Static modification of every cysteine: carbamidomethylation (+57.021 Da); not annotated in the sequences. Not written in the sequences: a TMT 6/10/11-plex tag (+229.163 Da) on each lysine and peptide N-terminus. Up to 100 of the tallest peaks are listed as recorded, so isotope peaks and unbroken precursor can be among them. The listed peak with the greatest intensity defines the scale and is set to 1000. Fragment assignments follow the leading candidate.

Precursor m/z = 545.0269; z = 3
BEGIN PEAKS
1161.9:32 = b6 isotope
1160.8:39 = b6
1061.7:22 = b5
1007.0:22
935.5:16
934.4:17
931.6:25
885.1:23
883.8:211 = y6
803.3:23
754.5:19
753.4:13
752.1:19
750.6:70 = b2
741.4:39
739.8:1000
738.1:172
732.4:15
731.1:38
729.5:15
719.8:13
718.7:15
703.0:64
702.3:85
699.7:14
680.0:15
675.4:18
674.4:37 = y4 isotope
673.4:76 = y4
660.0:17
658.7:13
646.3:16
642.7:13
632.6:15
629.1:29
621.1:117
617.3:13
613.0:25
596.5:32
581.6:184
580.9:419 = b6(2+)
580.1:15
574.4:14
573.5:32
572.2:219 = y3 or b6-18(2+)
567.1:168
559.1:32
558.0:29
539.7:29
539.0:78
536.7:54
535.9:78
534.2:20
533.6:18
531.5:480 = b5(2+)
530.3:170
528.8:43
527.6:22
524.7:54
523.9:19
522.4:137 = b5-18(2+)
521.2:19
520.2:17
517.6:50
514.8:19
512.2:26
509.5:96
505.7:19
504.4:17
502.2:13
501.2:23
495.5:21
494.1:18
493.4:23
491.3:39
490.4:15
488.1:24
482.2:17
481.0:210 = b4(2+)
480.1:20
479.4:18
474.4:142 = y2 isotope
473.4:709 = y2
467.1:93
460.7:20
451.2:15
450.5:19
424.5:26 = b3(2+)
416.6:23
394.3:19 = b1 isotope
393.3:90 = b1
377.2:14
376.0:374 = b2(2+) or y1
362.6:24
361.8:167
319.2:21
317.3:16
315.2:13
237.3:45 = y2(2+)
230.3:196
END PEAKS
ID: YKPLTVPK - 99%
Mods: only the fixed ones
Formula: C70[13C]12H136N13[15N]3O17
Calculated mass: 1632.0583 Da
Precursor error: +0.3 ppm
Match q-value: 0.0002
Protein: Uncharacterized protein (PAPYR_4520, A0ABQ8ULY8)
Neutral mass: 1632.059 Da
Order not fixed by the main ion series: P7-K8

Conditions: Taxonomy: Paratrimastix pyriformis. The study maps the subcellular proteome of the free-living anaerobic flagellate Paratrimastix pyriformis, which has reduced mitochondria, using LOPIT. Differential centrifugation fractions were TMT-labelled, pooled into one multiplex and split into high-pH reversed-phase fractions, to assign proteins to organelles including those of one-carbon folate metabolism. Experimental condition: material: cells; tmt channels: differential centrifugation subcellular fractions (LOPIT). The proteins were cleaved with trypsin. Note that the data were acquired on Orbitrap Fusion with CID fragmentation. Fragment tolerance: 0.5 m/z.